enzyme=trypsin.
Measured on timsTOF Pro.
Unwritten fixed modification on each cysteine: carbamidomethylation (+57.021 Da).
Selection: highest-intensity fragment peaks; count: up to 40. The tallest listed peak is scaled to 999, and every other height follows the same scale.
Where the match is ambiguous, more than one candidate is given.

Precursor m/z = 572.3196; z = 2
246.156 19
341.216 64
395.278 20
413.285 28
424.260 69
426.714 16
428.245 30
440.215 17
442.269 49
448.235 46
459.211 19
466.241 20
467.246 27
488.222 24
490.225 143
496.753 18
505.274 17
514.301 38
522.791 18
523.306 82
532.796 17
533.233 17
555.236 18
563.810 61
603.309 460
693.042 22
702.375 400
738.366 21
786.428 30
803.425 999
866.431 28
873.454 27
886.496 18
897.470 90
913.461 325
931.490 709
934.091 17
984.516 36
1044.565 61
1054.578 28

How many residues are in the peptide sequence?
The peptide has 10 residues.

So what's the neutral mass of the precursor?
M = (m/z − 1.00728) × 2 = 1142.625 Da.

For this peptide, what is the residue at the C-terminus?
Arginine, R.

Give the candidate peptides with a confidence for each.
1) VLQTVLDEAR, confident

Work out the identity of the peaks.
246.16 y2; 341.22 b3; 424.26 b4-H2O; 442.27 b4; 466.24 y8^2; 490.23 y4; 522.79 y9^2; 563.81 precursor-NH3^2; 603.31 y5; 702.38 y6; 803.43 y7; 913.46 y8-H2O; 931.49 y8; 1044.57 y9

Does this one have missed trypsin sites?
No.

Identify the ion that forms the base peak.
The peak at m/z 803.425 belongs to y7, i.e. the last 7 residues (TVLDEAR), charge 1+.

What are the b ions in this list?
b3 and b4.